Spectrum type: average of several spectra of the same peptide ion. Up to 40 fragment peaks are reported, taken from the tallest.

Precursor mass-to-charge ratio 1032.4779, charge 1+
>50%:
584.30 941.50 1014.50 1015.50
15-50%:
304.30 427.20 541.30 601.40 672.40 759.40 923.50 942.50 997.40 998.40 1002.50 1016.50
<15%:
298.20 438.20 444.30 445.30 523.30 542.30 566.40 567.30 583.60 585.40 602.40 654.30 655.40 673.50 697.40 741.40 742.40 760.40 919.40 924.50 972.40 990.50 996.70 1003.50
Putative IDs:
* LC(+57.02)SAPAEER (confidence 0.99)
Chemical formula: C41H69N13O16S
Share of listed intensity explained: 48%
Backbone bonds with an ion: 4 of 8
From protein: Albumin (ALB, P19121)
Peak annotations:
y2 304.30
y5-17 584.30
y5-17 isotope 585.40
y5 601.40
y5 isotope 602.40
y6 672.40
y6 isotope 673.50
y7-18 741.40
y7 759.40
y7 isotope 760.40
prec-18 1014.50
prec-17 1015.50

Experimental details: The sample derives from Gallus gallus. Tandem mass spectra were obtained by CID. Fragment masses are of low resolution, good to about 0.5 m/z.